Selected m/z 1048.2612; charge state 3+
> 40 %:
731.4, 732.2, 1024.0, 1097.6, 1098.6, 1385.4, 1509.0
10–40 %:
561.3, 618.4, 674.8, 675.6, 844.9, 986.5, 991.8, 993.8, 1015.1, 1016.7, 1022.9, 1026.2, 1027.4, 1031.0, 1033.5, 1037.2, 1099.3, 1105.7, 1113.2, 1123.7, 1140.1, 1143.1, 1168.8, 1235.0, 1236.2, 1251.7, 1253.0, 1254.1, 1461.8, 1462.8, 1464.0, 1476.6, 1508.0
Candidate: [TMTpro]-QEAVFELLGGISSPAEIPAGTILGLTVR
Est. probability: 0.60
Ion assignments: y11+ 1097.6; y15+ 1508.0; b11+ 1461.8; b17++ 1024.0; y23-H2O++ 1123.7; y11+ isotope 1098.6

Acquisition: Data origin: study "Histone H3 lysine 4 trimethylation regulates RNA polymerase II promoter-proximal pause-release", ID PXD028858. The sample was prepared from Mus musculus. Conditions of this sample: strain: E14 embryonic stem cells, DPY30-mAID; material: cells; extract: immunoprecipitate; mixed conditions: vehicle (DMSO) 0 h and auxin 8 h; anti-RNA polymerase II and IgG control pull-downs. Enzyme used for proteolysis: trypsin. Fragmentation: CID; instrument: Orbitrap Fusion Lumos. Fragment m/z values are accurate only to about 0.5.